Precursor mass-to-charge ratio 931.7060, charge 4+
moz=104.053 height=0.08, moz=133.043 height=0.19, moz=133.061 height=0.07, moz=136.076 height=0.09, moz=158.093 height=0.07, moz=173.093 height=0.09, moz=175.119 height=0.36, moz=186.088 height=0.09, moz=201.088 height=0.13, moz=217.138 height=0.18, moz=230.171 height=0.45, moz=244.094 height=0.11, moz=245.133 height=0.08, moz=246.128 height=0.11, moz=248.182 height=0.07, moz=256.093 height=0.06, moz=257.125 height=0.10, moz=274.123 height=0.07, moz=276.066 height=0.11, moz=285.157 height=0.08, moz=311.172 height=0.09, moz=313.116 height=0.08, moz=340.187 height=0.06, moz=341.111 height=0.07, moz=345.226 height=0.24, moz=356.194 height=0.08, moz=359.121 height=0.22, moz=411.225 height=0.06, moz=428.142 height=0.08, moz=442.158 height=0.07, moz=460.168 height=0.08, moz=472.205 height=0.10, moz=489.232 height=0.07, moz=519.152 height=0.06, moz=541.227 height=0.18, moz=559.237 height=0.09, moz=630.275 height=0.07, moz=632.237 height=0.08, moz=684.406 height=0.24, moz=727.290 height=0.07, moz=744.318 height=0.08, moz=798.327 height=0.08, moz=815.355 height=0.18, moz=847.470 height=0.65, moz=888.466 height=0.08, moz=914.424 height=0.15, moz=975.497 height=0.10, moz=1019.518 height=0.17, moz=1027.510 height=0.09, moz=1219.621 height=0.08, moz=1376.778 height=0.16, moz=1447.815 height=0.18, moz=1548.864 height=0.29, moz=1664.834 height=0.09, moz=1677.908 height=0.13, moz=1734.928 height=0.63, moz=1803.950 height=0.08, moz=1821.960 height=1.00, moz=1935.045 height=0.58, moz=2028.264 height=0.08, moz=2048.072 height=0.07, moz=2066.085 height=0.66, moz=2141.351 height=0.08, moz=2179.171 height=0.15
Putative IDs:
  AEGSDVANAVLDGADC(cam)IMLSGETAK(tmt)GDYPLEAVR [0.99]
PTMs: carbamidomethylation on C16 and a TMT 6/10/11-plex tag on K25
Elemental formula: C154[13C]4H256N41[15N]O57S2
Intensity explained: 88%
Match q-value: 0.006
Protein's organism: Homo sapiens
Observed mass: 3722.795 Da
Annotated peaks: 104.053 Imm-M, 133.043 Imm-C(cam), 136.076 Imm-Y, 158.093 y1-NH3, 173.093 a2, 175.119 y1, 186.088 int(AN), 201.088 b2, 217.138 int(IM-CO), 230.171 intact tag, 244.094 int(DGA), 245.133 int(IM), 246.128 int(C(cam)I-CO), 257.125 int(ANA), 274.123 int(C(cam)I), 276.066 int(DC(cam)), 285.157 int(VAN), 340.187 int(PLE), 345.226 y3, 356.194 int(VANA), 359.121 int(DGAD), 411.225 int(PLEA), 442.158 b5-H2O, 460.168 b5, 489.232 int(DYPL), 541.227 b6-H2O, 559.237 b6, 630.275 b7, 684.406 y6, 727.290 b8-NH3, 744.318 b8, 798.327 b9-NH3, 815.355 b9, 847.470 y7, 914.424 b10, 1019.518 y9, 1027.510 b11, 1376.778 y10, 1447.815 y11, 1548.864 y12, 1677.908 y13, 1734.928 y14, 1803.950 y15-H2O, 1821.960 y15, 1935.045 y16, 2048.072 y17-H2O, 2066.085 y17, 2179.171 y18

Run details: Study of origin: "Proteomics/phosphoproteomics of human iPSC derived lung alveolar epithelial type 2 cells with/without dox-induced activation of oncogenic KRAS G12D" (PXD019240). Organism(s): Homo sapiens. Sample conditions: strain: iPSC line with NKX2-1 GFP and SFTPC tdTomato reporters; material: iPSC-derived alveolar epithelial type 2 cells; genotype: doxycycline-inducible KRAS G12D in AAVS1; extract: whole proteome; tmt mix: doxycycline vs vehicle. Enzyme: trypsin. MS used: Q Exactive HF-X. Fragments with a clear isotope pattern were recalculated as singly charged ions.